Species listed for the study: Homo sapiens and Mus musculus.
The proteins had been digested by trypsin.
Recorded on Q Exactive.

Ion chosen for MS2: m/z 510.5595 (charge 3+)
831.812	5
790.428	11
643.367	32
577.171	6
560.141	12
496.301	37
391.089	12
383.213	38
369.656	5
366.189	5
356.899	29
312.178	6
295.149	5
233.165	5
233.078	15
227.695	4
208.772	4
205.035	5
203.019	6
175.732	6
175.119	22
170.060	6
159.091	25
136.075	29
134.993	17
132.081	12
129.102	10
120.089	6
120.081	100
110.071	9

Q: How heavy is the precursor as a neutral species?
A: The expression (m/z − 1.00728) × 3 evaluates to 1528.657 Da.

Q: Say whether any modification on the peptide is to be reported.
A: Yes. Present: carbamidomethylation on C2.

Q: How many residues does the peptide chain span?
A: 11 residues in total.

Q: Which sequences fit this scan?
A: WC[Carbamidomethyl]DDYFFIAHR
Probability: 99%

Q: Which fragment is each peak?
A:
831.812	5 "?"
790.428	11 "y6"
643.367	32 "y5"
577.171	6 "b4"
560.141	12 "?"
496.301	37 "y4"
391.089	12 "internal-C[Carbamidomethyl]DD"
383.213	38 "y3"
369.656	5 "?"
366.189	5 "y3-NH3"
356.899	29 "?"
312.178	6 "y2"
295.149	5 "y2-NH3"
233.165	5 "?"
233.078	15 "?"
227.695	4 "?"
208.772	4 "?"
205.035	5 "?"
203.019	6 "?"
175.732	6 "?"
175.119	22 "y1"
170.060	6 "?"
159.091	25 "imm W"
136.075	29 "imm Y"
134.993	17 "?"
132.081	12 "?"
129.102	10 "?"
120.089	6 "?"
120.081	100 "imm F"
110.071	9 "imm H"